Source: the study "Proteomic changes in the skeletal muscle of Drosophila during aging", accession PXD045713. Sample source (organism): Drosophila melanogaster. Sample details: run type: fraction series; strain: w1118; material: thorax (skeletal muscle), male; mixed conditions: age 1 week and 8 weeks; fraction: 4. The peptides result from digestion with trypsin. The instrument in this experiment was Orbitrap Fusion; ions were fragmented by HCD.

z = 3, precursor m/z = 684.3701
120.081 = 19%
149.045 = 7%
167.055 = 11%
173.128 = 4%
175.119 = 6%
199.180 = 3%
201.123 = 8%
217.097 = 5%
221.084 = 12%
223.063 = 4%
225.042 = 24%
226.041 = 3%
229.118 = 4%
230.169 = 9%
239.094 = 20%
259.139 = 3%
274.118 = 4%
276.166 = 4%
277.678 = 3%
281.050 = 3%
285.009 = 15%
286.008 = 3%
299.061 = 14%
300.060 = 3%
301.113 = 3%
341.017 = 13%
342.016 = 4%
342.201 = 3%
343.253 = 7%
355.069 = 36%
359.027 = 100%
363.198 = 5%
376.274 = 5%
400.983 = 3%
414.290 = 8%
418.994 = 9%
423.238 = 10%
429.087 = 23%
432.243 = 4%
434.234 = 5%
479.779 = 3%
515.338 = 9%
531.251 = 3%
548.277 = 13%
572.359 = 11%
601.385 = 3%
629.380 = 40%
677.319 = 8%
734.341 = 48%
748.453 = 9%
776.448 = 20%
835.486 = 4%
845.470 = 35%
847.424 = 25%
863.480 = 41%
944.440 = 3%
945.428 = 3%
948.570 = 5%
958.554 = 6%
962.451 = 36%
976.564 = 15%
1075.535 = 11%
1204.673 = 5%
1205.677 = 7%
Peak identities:
y1 +R 175.12
y2 +T 276.17
y3 +S 363.20
y4 +A 434.23
y5 +N 548.28
y6 +E 677.32
y7 +G 734.34
y8 +L 847.42
y9 +D 962.45
y10 +I 1075.54
b1 +(+229.16)-L 343.25
b2 +A 414.29
b3 +T 515.34
b4 +G 572.36
b5 +G 629.38
b6 +F 776.45
b7 +S 863.48
b8 +L 976.56
b10 +ID 1204.67
y2-NH3 259.14
y5-NH3 531.25
y9-H2O 944.44
y9-NH3 945.43
b7-H2O 845.47
b8-H2O 958.55
a5 601.39
a6 748.45
a7 835.49
a8 948.57
internal SL-CO 173.13
internal SL 201.12
internal ID 229.12
internal GEN 301.11
internal LID 342.20
imm F 120.08
cleaved tag 230.17
b10 M+1 1205.68
Proposed sequence: (+229.16)-LATGGFSLIDLGENASTR
P(correct): 0.99
Monoisotopic mass: 2050.0898 Da
Backbone bonds with an ion: 17 of 17
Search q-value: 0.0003
Taxon: Drosophila melanogaster
Observed mass: 2050.088 Da